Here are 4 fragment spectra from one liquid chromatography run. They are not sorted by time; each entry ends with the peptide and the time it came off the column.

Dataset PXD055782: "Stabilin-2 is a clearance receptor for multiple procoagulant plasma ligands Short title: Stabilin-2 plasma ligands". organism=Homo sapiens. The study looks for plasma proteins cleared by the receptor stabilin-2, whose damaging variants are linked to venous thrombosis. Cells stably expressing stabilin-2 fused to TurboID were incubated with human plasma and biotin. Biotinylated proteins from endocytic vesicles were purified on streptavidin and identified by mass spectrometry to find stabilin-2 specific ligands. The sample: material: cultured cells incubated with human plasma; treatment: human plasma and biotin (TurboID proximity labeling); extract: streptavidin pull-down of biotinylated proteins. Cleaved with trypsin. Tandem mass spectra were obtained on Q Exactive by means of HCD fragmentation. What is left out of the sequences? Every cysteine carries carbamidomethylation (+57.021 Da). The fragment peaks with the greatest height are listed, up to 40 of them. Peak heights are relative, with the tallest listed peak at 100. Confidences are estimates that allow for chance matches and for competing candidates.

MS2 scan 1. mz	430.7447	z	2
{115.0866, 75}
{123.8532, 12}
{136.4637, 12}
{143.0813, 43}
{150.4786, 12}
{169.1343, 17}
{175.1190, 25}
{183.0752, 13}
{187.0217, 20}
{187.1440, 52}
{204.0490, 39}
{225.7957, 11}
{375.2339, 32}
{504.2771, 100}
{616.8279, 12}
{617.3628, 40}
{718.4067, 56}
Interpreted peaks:
175.1190  y1
375.2339  y3
504.2771  y4
617.3628  y5
718.4067  y6
143.0813  b2
115.0866  a2
Call: AATLESLR (0.99)
Retention time: 37.9 min

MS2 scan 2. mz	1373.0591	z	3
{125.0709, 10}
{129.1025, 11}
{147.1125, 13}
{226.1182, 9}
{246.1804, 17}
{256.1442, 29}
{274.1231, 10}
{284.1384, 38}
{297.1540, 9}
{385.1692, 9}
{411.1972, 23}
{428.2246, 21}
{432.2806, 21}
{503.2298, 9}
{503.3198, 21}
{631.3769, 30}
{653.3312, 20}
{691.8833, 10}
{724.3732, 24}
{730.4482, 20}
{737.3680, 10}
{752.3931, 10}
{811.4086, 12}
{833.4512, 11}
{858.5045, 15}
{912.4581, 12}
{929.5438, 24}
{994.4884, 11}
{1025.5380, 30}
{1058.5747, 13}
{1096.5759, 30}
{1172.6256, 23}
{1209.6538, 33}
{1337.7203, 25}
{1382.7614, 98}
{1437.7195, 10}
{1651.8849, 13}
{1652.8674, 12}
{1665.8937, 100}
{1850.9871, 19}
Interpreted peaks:
147.1125  y1
246.1804  y2
432.2806  y4
503.3198  y5
631.3769  y6
730.4482  y7
858.5045  y8
929.5438  y9
1058.5747  y10
1172.6256  y11
1382.7614  y13
691.8833  y13^2
1665.8937  y15
833.4512  y15^2
1850.9871  y17
428.2246  b5
653.3312  b7
724.3732  b8
811.4086  b9
912.4581  b10
1025.5380  b11
1096.5759  b12
1209.6538  b13
1337.7203  b14
1651.8849  b17
129.1025  y1-H2O
297.1540  b4-NH3
411.1972  b5-NH3
226.1182  int PQ
256.1442  int PW-CO
274.1231  int CL
284.1384  int PW
503.2298  int ITQC
Call: KGAGNPQASTLALQSNITQCLLGQPWPLNEAQVQASVVK (0.99)
Retention time: 60.4 min

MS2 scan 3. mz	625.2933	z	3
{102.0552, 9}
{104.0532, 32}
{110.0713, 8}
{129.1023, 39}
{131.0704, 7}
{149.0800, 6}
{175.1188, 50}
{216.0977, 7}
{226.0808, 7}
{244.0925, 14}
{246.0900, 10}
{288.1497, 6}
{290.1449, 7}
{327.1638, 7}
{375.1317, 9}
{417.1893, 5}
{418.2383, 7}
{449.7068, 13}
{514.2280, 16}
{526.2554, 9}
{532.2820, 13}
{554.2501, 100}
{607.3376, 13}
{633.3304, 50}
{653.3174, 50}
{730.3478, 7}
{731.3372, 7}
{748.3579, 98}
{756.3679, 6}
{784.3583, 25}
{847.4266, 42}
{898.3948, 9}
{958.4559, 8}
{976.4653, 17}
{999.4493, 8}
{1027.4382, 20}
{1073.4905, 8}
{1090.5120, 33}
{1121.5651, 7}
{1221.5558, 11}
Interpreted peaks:
175.1188  y1
290.1449  y2
418.2383  y3
532.2820  y4
633.3304  y5
748.3579  y6
847.4266  y7
976.4653  y8
1090.5120  y9
1221.5558  y10
288.1497  b2
417.1893  b3
554.2501  b4
653.3174  b5
327.1638  b5^2
784.3583  b6
898.3948  b7
449.7068  b7^2
1027.4382  b8
514.2280  b8^2
730.3478  y6-H2O
731.3372  y6-NH3
958.4559  y8-H2O
1073.4905  y9-NH3
526.2554  a4
756.3679  a6
999.4493  a8
216.0977  int TN
226.0808  int NE-H2O
244.0925  int NE
246.0900  int MN
375.1317  int MNE
102.0552  immonium E
104.0532  immonium M
110.0713  immonium H
Call: MREHVMNEVDTNKDR (0.99)
Retention time: 28.7 min

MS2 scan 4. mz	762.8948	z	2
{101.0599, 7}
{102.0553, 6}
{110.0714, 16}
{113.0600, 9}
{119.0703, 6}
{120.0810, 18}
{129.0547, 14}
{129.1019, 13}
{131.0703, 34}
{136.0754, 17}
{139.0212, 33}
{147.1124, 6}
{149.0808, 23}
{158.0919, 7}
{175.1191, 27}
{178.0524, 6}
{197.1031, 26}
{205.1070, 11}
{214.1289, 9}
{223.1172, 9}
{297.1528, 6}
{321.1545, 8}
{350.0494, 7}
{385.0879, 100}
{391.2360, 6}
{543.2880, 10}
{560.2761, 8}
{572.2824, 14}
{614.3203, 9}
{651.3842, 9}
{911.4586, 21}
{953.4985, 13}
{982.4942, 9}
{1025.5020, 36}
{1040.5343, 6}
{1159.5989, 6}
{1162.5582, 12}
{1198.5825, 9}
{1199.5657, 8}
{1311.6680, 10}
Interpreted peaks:
175.1191  y1
572.2824  y4
911.4586  y7
982.4942  y8
1198.5825  y10
1311.6680  y11
214.1289  b2
543.2880  b5
614.3203  b6
953.4985  b9
1040.5343  b10
158.0919  y1-NH3
321.1545  y2-NH3
197.1031  b2-NH3
102.0553  immonium E
120.0810  immonium F
136.0754  immonium Y
Call: GRLSEAPLESFYR (0.99)
Retention time: 45.3 min